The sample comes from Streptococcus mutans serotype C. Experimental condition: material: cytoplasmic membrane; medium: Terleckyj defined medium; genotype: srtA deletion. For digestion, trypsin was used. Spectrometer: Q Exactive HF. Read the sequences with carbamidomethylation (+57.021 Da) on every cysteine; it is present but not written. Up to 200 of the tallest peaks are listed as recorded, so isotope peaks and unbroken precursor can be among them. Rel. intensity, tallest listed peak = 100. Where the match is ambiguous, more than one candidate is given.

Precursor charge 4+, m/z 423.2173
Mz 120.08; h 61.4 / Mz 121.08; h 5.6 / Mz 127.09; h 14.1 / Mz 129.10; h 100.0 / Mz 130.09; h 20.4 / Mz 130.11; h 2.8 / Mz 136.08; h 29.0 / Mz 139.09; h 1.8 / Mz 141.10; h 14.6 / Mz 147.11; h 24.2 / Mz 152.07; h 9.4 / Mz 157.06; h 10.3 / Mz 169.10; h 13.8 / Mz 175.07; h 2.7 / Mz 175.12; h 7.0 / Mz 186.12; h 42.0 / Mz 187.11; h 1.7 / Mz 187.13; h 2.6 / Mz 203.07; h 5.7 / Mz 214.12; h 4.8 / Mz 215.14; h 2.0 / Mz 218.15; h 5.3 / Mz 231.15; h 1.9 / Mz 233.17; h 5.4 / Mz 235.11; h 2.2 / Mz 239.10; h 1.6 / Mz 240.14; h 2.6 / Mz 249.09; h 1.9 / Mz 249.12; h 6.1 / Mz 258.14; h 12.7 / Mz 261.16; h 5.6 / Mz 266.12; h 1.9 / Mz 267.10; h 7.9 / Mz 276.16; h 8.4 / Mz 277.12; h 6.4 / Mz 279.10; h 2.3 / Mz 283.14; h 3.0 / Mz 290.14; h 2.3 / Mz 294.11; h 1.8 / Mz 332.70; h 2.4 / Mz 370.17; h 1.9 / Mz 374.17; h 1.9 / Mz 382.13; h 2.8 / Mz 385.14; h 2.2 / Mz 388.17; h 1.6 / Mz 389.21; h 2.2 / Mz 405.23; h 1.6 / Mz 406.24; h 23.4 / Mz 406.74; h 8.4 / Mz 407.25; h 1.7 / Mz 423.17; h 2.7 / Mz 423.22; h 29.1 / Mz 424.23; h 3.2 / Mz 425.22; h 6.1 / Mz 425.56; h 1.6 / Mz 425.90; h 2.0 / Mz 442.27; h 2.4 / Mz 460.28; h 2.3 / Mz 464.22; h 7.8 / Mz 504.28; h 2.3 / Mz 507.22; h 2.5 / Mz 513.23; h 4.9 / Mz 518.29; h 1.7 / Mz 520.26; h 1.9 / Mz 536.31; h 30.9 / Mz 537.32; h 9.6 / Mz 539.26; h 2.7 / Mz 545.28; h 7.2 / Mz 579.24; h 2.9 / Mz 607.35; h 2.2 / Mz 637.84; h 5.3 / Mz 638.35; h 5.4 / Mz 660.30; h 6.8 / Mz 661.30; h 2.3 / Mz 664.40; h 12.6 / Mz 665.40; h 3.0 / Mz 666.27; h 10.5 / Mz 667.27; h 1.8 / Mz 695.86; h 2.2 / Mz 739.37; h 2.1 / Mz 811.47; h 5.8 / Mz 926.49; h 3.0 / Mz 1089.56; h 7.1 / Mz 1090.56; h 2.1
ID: NVSDGKYDFKIFEK (confident, 99%)
Modifications: none | Mass error: -0.5 ppm | Share of listed intensity explained: 71% | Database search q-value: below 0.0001
Fragment assignments:
ion	m/z
imm. F	120.08
imm. F M+1	121.08
y1-H2O	129.10
y1-NH3	130.09
y1-H2O M+1	130.11
imm. Y	136.08
y1	147.11
int. VS-H2O	169.10
int. SD-CO	175.07
a2	186.12
int. VS	187.11
a2 M+1	187.13
int. SD	203.07
b2	214.12
int. IF-CO	233.17
int. FE-CO	249.12
y2-H2O	258.14
int. IF	261.16
int. FE	277.12
int. YD	279.10
b3-H2O	283.14
y5++	332.70
y6++	406.24
y6++ M+1	406.74
y6++ M+2	407.25
int. DGKY	464.22
int. DFKI	504.28
y4-H2O	518.29
y4	536.31
y4 M+1	537.32
y8++	545.28
y10++	637.84
y10++ M+1	638.35
y5	664.40
y5 M+1	665.40
y6	811.47
y8	1089.56
y8 M+1	1090.56